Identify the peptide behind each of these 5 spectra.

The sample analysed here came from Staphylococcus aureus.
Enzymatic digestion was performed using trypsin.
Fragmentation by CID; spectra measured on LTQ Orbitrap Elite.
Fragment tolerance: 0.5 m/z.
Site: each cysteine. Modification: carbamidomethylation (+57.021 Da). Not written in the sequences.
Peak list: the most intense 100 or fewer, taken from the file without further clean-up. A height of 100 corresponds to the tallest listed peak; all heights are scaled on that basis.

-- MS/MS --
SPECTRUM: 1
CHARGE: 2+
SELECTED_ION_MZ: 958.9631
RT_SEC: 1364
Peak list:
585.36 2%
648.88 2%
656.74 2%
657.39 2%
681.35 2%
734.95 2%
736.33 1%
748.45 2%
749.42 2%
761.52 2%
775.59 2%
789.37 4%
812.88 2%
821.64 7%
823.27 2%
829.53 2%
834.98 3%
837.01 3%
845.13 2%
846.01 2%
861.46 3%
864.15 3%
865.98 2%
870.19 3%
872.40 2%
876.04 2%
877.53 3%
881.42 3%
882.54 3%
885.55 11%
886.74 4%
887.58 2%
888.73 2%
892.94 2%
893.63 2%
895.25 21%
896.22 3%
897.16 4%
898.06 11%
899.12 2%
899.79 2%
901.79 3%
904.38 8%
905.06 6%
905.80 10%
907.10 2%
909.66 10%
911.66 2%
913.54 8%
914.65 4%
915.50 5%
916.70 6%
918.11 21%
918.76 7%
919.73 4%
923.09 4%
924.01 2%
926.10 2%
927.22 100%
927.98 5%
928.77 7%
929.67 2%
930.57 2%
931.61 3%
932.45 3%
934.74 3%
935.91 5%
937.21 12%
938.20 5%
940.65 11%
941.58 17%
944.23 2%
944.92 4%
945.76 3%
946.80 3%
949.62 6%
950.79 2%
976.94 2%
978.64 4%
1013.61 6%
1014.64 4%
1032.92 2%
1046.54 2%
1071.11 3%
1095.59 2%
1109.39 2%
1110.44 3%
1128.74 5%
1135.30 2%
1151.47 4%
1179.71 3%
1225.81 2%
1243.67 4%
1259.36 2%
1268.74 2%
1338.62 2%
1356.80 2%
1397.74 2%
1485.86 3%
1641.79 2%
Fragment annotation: {"748.45": "y6", "885.55": "y7", "1013.61": "y8", "1128.74": "y9", "1243.67": "y10", "1485.86": "y12", "789.37": "b7", "904.38": "b8", "1397.74": "b12", "657.39": "b6-NH3", "1151.47": "b10-H2O", "886.74": "y7 isotope"}
Sequences that fit: {"M[+15.9949]QGVEIDDKHVEVM[+15.9949]VR": 0.99}

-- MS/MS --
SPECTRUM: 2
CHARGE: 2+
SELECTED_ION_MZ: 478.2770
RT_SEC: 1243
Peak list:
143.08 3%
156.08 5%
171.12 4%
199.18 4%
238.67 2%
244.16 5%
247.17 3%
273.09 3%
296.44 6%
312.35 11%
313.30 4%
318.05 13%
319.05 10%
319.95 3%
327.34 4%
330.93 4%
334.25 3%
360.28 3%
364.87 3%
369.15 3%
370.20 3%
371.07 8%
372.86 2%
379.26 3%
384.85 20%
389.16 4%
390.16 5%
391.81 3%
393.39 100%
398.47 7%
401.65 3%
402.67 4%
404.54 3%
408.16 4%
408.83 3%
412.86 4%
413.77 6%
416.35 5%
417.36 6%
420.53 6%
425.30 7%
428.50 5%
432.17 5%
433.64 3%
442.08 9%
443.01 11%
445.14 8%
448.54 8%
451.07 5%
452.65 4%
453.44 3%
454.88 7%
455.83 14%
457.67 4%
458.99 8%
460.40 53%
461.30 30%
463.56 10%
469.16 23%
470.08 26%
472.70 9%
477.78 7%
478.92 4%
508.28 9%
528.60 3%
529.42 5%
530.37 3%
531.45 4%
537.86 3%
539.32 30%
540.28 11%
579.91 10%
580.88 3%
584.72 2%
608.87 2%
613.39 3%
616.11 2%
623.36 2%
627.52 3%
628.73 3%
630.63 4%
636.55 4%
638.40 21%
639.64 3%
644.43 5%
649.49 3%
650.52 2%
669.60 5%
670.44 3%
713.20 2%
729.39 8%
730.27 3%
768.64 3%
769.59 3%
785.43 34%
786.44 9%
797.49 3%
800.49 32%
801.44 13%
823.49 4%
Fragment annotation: {"156.08": "y1", "312.35": "y2", "425.30": "y3", "539.32": "y4", "638.40": "y5", "785.43": "y6", "393.39": "y6++", "443.01": "y7++", "171.12": "b2", "318.05": "b3", "644.43": "b6", "800.49": "b7", "469.16": "precursor-H2O++", "540.28": "y4 isotope", "786.44": "y6 isotope", "801.44": "b7 isotope"}
Sequences that fit: {"AVFVNIRH": 0.99}

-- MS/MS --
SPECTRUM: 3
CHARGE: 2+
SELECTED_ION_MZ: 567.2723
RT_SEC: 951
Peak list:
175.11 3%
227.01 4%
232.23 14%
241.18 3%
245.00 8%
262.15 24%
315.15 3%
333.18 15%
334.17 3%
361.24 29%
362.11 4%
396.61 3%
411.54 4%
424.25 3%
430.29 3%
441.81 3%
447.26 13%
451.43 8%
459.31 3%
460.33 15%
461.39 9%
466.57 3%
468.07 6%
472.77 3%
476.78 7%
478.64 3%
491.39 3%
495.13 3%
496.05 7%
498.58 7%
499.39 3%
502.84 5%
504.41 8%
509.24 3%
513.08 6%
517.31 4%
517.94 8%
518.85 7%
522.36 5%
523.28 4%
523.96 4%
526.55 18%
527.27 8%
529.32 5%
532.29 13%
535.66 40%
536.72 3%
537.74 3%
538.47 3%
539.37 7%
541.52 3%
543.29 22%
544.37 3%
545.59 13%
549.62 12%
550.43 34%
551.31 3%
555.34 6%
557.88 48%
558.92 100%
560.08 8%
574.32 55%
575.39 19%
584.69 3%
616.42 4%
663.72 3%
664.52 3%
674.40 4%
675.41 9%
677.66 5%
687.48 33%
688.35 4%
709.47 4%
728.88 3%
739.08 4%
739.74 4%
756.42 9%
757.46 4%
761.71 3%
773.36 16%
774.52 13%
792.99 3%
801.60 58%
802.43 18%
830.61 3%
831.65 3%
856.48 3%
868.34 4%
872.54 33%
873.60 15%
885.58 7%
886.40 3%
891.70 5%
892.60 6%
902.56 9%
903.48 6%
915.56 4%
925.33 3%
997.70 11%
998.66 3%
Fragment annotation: {"175.11": "y1", "232.23": "y2", "361.24": "y3", "460.33": "y4", "574.32": "y5", "687.48": "y6", "801.60": "y7", "872.54": "y8", "262.15": "b2", "333.18": "b3", "447.26": "b4", "674.40": "b6", "773.36": "b7", "902.56": "b8", "245.00": "b2-NH3", "315.15": "b3-H2O", "430.29": "b4-NH3", "543.29": "b5-NH3", "756.42": "b7-NH3", "532.29": "a5", "557.88": "precursor-H2O++", "362.11": "y3 isotope", "544.37": "b5-NH3 isotope", "575.39": "y5 isotope", "688.35": "y6 isotope", "757.46": "b7-NH3 isotope", "802.43": "y7 isotope", "873.60": "y8 isotope", "903.48": "b8 isotope"}
Sequences that fit: {"M[+15.9949]NANINVEGR": 0.99}

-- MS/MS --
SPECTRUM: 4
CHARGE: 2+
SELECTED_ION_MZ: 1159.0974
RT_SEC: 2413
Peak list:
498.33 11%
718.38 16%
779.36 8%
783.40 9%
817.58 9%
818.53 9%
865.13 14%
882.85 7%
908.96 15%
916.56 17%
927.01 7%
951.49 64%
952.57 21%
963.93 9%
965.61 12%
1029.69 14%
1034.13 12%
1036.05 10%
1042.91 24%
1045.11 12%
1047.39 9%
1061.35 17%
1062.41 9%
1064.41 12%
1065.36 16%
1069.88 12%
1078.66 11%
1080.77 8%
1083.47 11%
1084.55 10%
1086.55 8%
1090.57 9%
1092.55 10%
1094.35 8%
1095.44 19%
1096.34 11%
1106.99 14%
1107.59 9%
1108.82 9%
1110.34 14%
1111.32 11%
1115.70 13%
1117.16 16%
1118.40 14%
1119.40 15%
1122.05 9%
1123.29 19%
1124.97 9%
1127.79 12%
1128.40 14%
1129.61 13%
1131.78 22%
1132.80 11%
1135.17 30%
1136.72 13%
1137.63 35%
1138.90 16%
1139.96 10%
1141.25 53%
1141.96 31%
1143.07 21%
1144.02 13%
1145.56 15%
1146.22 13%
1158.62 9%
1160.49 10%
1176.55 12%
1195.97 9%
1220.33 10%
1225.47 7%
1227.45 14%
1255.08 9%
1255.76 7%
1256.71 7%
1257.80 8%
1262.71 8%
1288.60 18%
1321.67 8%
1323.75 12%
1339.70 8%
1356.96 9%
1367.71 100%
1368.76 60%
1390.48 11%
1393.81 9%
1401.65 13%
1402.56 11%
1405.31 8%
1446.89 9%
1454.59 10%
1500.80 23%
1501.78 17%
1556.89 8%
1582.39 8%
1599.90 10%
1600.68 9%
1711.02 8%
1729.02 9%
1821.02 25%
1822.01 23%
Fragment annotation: {"718.38": "y7", "817.58": "y8", "916.56": "y9", "1029.69": "y10", "1393.81": "y13", "1556.89": "y14", "779.36": "y14++", "1729.02": "y16", "1061.35": "b9", "1288.60": "b11", "1401.65": "b12", "1500.80": "b13", "1599.90": "b14", "1062.41": "b9 isotope", "1402.56": "b12 isotope", "1501.78": "b13 isotope"}
Sequences that fit: {"[-17.0265]-QYVQSGDYHNILVVGADKLSK": 0.99}

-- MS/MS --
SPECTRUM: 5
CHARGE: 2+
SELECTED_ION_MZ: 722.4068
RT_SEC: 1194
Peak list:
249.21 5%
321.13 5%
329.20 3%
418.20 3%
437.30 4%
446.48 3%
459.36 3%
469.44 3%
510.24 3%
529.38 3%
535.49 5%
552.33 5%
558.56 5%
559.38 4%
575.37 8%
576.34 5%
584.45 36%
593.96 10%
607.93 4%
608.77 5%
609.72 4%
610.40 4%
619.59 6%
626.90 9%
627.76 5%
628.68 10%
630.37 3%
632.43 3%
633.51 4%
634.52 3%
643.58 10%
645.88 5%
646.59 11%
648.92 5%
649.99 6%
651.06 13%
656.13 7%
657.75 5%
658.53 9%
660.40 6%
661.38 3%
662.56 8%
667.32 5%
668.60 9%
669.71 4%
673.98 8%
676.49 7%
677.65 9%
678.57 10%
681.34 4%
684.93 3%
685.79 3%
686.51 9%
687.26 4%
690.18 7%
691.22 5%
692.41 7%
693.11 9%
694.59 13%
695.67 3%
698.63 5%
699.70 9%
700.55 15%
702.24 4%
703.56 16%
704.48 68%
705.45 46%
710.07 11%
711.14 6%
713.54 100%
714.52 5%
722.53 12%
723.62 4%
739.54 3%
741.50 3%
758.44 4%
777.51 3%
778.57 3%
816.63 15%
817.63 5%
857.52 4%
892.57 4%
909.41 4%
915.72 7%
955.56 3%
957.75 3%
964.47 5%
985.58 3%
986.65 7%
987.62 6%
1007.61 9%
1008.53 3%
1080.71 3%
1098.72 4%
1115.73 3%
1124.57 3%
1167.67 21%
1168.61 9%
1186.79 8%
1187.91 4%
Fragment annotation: {"459.36": "y4", "816.63": "y7", "986.65": "y9", "1115.73": "y10", "1186.79": "y11", "593.96": "y11++", "529.38": "b5", "985.58": "b9", "610.40": "b6-H2O", "713.54": "precursor-H2O++", "817.63": "y7 isotope", "987.62": "y9 isotope", "1187.91": "y11 isotope"}
Sequences that fit: {"EKAEAVVEEIKAK": 0.99}